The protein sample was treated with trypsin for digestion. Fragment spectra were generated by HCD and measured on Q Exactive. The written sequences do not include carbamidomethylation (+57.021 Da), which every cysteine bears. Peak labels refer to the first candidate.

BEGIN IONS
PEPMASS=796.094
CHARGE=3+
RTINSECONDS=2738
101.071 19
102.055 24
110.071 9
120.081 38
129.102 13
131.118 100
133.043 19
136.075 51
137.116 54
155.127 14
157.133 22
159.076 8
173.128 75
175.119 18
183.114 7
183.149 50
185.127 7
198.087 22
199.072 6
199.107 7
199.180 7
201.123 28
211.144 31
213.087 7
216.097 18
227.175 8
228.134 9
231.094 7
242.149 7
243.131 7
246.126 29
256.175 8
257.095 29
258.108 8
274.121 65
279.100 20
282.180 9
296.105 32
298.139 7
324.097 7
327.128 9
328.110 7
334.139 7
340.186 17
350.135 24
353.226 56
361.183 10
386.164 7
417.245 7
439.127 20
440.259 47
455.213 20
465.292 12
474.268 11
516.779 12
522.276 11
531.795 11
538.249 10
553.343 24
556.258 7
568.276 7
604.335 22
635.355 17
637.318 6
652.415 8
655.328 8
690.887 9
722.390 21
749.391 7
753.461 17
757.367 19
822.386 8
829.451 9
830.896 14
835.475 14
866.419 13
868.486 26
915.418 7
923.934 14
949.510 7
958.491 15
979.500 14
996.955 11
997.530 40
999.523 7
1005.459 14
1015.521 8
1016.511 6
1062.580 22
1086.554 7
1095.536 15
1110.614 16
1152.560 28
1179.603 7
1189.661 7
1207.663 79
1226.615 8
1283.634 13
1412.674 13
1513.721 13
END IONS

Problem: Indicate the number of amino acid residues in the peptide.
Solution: Residue count: 21.

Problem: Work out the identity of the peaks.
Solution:
y1+ +K[Label:13C(6)15N(2)] 155.127
y2+ +T 256.175
y3+ +P 353.226
y4+ +S 440.259
y5+ +L 553.343
y6+ +V 652.415
y7+ +T 753.461
y8+ +D 868.486
y9+ +E 997.530
y10+ +L 1110.614
y11+ +P 1207.663
y11++ 604.335
b2+ +TV 201.123
b4+ +K[Label:13C(6)15N(2)]Q 465.292
b6+ +EQ 722.390
b7+ +I 835.475
b8+ +N 949.510
b10+ +TE 1179.603
y1-H2O+ 137.116
y11-H2O+ 1189.661
y18-H2O++ 1016.511
b2-H2O+ 183.114
b9-H2O++ 516.779
a2+ 173.128
int. EPL 340.186
int. QEQ 386.164
int. PLED 455.213
int. K[Label:13C(6)15N(2)]QEQ 522.276
int. PLEDT 556.258
int. PLEDTV 655.328
imm. Q 101.071
imm. E 102.055

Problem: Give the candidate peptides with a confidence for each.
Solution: TVK[Label:13C(6)15N(2)]QEQINTEPLEDTVLSPTK[Label:13C(6)15N(2)] [0.99]

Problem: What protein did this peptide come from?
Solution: DNA-directed RNA polymerase I subunit RPA34 (POLR1G, O15446), residues 268 to 288.